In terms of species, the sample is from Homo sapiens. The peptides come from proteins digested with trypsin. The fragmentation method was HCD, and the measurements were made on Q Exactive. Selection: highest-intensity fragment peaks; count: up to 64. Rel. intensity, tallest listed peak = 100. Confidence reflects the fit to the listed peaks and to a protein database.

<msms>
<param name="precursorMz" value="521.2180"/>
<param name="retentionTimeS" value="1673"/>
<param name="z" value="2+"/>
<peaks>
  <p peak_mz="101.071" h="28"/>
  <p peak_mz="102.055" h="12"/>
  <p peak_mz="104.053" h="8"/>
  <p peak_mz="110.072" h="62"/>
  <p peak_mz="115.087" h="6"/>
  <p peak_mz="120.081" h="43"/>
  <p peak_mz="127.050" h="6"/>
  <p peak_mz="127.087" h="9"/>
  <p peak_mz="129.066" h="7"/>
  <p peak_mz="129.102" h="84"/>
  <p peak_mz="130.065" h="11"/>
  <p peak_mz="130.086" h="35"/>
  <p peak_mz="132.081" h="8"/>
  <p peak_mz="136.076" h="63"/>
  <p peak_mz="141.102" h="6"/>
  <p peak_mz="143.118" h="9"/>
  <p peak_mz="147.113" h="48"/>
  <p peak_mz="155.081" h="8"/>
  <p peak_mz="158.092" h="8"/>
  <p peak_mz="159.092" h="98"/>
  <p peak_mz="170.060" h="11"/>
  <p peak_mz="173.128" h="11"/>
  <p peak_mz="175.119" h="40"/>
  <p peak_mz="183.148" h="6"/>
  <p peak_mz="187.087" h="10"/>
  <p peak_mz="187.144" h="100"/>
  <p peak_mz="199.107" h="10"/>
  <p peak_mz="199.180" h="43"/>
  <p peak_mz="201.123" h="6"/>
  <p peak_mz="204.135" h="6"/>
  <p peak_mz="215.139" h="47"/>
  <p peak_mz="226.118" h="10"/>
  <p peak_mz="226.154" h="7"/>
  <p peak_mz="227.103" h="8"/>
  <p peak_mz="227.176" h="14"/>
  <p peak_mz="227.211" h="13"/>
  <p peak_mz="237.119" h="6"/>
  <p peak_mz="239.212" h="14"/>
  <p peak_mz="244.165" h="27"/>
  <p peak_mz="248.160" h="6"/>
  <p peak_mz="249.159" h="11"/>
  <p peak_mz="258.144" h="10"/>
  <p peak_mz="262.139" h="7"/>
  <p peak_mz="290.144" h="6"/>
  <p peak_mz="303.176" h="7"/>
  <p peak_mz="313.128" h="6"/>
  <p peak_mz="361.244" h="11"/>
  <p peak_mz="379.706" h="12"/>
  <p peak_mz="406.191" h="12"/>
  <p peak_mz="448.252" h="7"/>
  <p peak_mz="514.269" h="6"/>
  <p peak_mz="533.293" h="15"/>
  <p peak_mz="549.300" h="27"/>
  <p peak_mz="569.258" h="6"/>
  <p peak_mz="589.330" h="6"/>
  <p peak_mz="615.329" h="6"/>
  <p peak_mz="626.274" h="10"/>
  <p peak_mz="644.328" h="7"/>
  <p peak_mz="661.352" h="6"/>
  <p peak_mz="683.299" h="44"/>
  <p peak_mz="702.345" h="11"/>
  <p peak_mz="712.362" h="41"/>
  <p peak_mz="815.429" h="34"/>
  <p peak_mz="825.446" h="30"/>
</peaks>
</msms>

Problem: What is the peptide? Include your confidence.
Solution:
1. DGWGGYGSDK	99%

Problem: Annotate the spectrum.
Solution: 159.092 is immonium W | 129.102 is y1-18 | 136.076 is immonium Y | 147.113 is y1 | 683.299 is y7 | 130.086 is y1-17 | 406.191 is y4 | 626.274 is y6 | 262.139 is y2 | 569.258 is y5

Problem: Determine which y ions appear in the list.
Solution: y1, y2, y4, y5, y6 and y7.

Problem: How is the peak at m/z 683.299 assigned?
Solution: The signal at m/z 683.299 corresponds to y7, namely the last 7 residues (GGYGSDK), charge 1+.

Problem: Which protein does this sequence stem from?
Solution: Scaffold attachment factor B1 (SAFB, Q15424), residues 796 to 805 (other genes whose proteins hold it: 1).

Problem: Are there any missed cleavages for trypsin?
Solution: Missed sites: 0.